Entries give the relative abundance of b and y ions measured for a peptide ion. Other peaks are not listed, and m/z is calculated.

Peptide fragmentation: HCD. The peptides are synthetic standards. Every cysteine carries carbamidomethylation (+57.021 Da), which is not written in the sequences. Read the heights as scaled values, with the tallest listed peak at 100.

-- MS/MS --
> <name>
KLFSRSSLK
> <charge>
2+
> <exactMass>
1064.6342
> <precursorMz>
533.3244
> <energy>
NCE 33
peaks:
(147.1128,26) = y1
(242.1863,7) = b2
(260.1969,5) = y2
(389.2547,2) = b3
(403.7296,2) = b7²⁺
(412.7349,3) = y7²⁺
(460.2716,7) = b8²⁺
(469.2769,17) = y8²⁺
(590.3621,2) = y5
(632.3879,2) = b5
(677.3940,17) = y6
(806.4519,17) = b7
(824.4625,100) = y7
(919.5359,20) = b8
(937.5466,72) = y8

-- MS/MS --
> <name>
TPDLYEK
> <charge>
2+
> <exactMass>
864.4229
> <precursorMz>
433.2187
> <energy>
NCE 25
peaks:
(147.1128,5) = y1
(199.1077,6) = b2
(276.1554,2) = y2
(314.1347,2) = b3
(382.6949,100) = y6²⁺
(427.2187,2) = b4
(439.2187,6) = y3
(552.3028,7) = y4
(590.2820,2) = b5
(667.3297,26) = y5
(719.3246,1) = b6
(764.3825,24) = y6

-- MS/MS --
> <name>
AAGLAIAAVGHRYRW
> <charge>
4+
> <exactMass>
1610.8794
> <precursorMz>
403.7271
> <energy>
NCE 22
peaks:
(143.0815,8) = b2
(200.1030,2) = b3
(205.0972,2) = y1
(313.1870,10) = b4
(325.1754,2) = y7³⁺
(348.8544,4) = y8³⁺
(372.5334,7) = y9³⁺
(384.2242,21) = b5
(409.2144,1) = y5²⁺
(410.2281,2) = y10³⁺
(433.9072,3) = y11³⁺
(437.7252,16) = y6²⁺
(471.6018,1) = y12³⁺
(487.2594,24) = y7²⁺
(490.6090,4) = y13³⁺
(497.3082,7) = b6
(514.2880,3) = y14³⁺
(522.7780,55) = y8²⁺
(558.2965,100) = y9²⁺
(568.3453,2) = b7
(614.8385,25) = y10²⁺
(650.3571,40) = y11²⁺
(735.4099,1) = y13²⁺

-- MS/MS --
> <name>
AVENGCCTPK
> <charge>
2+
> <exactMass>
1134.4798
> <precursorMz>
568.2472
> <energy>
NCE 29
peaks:
(147.1128,9) = y1
(171.1128,75) = b2
(244.1656,50) = y2
(300.1554,6) = b3
(345.2133,14) = y3
(505.2439,17) = y4
(665.2745,9) = y5
(722.2960,47) = y6
(836.3389,59) = y7
(965.3815,100) = y8

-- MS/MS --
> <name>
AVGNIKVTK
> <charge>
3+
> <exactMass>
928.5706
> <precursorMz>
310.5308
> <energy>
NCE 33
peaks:
(147.1128,75) = y1
(171.1128,17) = b2
(228.1343,9) = b3
(248.1605,100) = y2
(294.7076,5) = y5²⁺
(347.2289,65) = y3
(351.7291,11) = y6²⁺
(380.2398,21) = y7²⁺
(475.3239,86) = y4
(588.4079,58) = y5
(702.4509,6) = y6
(759.4723,24) = y7

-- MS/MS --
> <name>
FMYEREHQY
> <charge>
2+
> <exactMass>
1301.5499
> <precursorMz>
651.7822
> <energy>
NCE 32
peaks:
(182.0812,13) = y1
(279.1162,22) = b2
(310.1397,10) = y2
(366.6748,3) = y5²⁺
(431.1961,3) = y6²⁺
(442.1795,3) = b3
(447.1987,7) = y3
(497.2160,20) = b7²⁺
(512.7278,9) = y7²⁺
(561.2453,31) = b8²⁺
(576.2413,2) = y4
(578.2480,19) = y8²⁺
(727.3232,11) = b5
(732.3423,21) = y5
(856.3658,27) = b6
(861.3849,31) = y6
(993.4247,85) = b7
(1024.4482,100) = y7
(1155.4888,27) = y8

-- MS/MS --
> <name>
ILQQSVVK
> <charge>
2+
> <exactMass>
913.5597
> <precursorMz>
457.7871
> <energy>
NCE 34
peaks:
(147.1128,33) = y1
(227.1754,29) = b2
(246.1812,40) = y2
(345.2496,14) = y3
(355.2340,4) = b3
(401.2451,6) = y7²⁺
(432.2816,44) = y4
(560.3402,42) = y5
(688.3988,100) = y6
(801.4828,80) = y7